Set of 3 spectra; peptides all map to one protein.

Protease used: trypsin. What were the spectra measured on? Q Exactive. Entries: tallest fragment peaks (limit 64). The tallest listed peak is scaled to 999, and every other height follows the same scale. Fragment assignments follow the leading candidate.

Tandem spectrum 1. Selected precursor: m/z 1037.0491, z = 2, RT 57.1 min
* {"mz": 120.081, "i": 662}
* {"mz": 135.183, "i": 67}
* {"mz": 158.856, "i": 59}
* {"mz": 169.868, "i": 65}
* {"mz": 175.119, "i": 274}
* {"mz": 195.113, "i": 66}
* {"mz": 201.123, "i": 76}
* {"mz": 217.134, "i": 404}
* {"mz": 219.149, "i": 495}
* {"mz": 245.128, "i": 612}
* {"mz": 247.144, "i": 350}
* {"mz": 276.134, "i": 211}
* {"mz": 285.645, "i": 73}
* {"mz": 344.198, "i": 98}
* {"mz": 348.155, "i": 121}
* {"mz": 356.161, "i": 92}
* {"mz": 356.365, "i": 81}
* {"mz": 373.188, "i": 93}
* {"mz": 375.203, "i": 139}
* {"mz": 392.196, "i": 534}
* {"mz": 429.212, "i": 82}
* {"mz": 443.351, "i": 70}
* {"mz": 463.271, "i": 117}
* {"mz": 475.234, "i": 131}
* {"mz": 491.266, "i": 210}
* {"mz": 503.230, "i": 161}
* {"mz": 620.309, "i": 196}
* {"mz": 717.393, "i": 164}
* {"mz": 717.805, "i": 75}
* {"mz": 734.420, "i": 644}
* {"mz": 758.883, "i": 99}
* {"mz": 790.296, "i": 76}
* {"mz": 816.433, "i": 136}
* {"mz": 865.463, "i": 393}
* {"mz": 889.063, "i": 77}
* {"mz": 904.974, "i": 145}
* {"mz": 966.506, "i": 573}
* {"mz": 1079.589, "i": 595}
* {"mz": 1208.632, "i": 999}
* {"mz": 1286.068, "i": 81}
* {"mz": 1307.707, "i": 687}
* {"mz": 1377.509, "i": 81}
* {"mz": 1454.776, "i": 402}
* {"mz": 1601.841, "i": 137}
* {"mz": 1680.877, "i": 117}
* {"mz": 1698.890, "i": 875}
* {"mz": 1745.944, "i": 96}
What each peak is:
175.119  y1 +R
734.420  y6
966.506  y8 +TM
1079.589  y9 +L
1307.707  y11 +VE
1454.776  y12 +F
1601.841  y13 +F
1698.890  y14 +P
247.144  b2 +VF
375.203  b3 +Q
865.463  b7
1208.632  b10 +ELT
717.393  y6-NH3
1680.877  y14-H2O
904.974  y15-H2O 2+
219.149  a2
217.134  int PF-CO
245.128  int PF
276.134  int FQ
348.155  int PYS
373.188  int FQP
392.196  int PFF
491.266  int PFFV
620.309  int PFFVE
120.081  imm(F)
Matches:
1. VFQPFFVELTMPYSVIR (prob. 99%)

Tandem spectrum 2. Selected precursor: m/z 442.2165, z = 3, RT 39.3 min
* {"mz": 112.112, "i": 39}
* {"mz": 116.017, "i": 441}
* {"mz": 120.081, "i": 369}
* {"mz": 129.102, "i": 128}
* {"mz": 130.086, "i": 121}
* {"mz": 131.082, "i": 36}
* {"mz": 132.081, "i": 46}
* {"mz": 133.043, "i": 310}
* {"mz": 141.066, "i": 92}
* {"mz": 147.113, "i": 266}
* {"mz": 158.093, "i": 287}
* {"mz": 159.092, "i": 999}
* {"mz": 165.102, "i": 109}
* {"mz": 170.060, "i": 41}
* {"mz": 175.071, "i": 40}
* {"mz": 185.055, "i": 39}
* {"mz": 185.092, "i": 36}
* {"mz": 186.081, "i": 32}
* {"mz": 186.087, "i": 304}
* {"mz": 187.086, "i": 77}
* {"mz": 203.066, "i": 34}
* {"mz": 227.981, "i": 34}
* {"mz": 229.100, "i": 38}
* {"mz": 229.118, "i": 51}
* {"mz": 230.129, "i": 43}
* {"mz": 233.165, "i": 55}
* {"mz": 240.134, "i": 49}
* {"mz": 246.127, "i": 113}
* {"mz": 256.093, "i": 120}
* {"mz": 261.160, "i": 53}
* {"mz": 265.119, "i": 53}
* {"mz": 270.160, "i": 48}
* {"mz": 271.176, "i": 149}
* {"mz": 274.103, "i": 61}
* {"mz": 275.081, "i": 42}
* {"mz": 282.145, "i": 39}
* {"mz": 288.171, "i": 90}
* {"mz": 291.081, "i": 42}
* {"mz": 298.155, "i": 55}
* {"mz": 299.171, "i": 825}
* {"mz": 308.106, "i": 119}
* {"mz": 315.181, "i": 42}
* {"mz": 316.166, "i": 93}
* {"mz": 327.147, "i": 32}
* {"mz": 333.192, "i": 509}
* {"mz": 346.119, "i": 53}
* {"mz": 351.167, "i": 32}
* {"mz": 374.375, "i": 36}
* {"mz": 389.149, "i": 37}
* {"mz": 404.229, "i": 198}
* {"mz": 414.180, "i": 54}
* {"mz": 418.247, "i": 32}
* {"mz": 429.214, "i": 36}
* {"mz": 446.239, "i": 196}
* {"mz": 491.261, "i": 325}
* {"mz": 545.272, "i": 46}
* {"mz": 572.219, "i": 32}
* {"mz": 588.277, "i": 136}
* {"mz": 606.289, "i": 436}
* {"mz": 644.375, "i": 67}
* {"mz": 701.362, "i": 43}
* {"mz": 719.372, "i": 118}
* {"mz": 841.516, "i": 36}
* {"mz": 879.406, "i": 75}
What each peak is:
147.113  y1 +K
333.192  y2 +W
404.229  y3 +A
491.261  y4 +S
606.289  y5 +D
719.372  y6 +L
879.406  y7 +C[+57.0215]
186.087  b2 +NA
299.171  b3 +L
446.239  b4 +F
129.102  y1-H2O
130.086  y1-NH3
315.181  y2-H2O
316.166  y2-NH3
588.277  y5-H2O
701.362  y6-H2O
282.145  b3-NH3
429.214  b4-NH3
158.093  a2
271.176  a3
418.247  a4
175.071  int DS-CO
185.055  int DS-H2O
203.066  int DS
229.118  int LD
233.165  int LF-CO
256.093  int DSA-H2O
261.160  int LF
274.103  int DSA
308.106  int FC[+57.0215]
389.149  int C[+57.0215]LD
120.081  imm(F)
133.043  imm(C(cam))
159.092  imm(W)
Matches:
1. NALFC[+57.0215]LDSAWK (prob. 99%)

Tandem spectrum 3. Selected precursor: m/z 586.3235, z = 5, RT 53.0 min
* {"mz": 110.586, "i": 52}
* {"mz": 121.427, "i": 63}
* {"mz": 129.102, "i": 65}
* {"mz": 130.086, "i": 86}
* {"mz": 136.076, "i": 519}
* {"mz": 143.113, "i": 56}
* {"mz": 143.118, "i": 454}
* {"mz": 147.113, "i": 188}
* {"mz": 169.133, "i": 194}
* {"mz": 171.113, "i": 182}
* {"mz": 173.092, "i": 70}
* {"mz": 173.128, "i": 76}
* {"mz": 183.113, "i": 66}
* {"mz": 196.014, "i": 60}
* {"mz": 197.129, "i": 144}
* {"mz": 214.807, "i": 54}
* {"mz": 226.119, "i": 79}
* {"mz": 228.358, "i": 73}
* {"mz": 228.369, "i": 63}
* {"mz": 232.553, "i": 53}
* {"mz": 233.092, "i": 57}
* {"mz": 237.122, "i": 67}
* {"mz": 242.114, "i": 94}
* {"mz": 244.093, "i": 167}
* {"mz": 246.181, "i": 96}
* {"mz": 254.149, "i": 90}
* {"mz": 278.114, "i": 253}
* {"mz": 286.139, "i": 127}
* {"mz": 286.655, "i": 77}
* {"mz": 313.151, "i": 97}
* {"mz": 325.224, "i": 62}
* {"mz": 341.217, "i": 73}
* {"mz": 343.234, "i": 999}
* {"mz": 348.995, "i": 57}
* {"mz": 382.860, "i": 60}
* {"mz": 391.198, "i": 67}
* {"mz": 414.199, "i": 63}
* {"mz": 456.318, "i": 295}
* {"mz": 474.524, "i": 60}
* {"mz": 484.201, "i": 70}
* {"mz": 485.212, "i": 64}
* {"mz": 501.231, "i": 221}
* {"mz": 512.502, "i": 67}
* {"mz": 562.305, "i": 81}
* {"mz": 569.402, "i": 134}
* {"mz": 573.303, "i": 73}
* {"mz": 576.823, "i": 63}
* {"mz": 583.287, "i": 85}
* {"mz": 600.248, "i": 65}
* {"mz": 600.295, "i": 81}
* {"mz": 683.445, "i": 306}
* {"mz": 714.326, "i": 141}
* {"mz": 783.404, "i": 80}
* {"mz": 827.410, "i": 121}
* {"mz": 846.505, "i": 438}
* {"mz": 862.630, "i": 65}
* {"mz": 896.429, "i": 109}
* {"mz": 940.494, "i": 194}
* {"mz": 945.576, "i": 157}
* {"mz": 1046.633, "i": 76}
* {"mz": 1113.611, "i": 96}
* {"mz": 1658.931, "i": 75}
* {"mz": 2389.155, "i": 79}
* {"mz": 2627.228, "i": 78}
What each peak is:
147.113  y1 +K
246.181  y2 +V
343.234  y3 +P
456.318  y4 +L
569.402  y5 +L
683.445  y6 +N
846.505  y7 +Y
945.576  y8 +V
1046.633  y9 +T
171.113  b2 +AV
286.139  b3 +D
414.199  b4 +Q
501.231  b5 +S
600.295  b6 +V
1113.611  b10
129.102  y1-H2O
130.086  y1-NH3
325.224  y3-H2O
484.201  b5-NH3
143.118  a2
169.133  int PV-CO
173.092  int AT
197.129  int PV
244.093  int DQ
278.114  int YN
341.217  int NLL
391.198  int YNL
136.076  imm(Y)
Matches:
1. AVDQSVLLMRPEAELSAATVYNLLPVK (prob. 99%)

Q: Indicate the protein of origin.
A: Alpha-2-macroglobulin (A2M, Q7SIH1, Bos taurus).